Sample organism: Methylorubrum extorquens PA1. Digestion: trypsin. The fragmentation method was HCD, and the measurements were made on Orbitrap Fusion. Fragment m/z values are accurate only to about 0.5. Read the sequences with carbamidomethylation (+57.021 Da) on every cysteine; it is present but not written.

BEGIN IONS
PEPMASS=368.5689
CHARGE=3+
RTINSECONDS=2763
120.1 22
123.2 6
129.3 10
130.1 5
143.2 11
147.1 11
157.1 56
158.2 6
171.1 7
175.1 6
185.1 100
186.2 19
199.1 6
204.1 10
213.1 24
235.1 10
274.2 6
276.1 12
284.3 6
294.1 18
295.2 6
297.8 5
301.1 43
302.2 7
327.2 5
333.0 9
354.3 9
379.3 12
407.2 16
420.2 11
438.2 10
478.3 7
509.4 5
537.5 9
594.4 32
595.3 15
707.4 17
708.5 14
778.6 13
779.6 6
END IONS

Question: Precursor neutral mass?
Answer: Subtract 1.00728 from the m/z and multiply the result by 3: 1102.685 Da.

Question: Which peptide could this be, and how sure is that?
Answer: LVLAIGVHPGK - very strong

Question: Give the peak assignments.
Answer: 185.1 a2 | 301.1 y3 | 594.4 y6 | 213.1 b2 | 707.4 y7 | 595.3 y6 13C | 379.3 b4-H2O | 420.2 y4-H2O | 147.1 y1 | 204.1 y2 | 438.2 y4 | 354.3 y7++

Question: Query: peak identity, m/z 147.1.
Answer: m/z 147.1, ion y1, the last residue (K), charge 1+.

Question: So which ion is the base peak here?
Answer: Peak m/z 185.1 -> a2: the first 2 residues (LV), charge 1+, minus CO.

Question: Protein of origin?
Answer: Phosphopantetheine adenylyltransferase (coaD, A0A1S1P3D3), residues 33 to 43.

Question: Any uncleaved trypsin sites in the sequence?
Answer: No missed sites.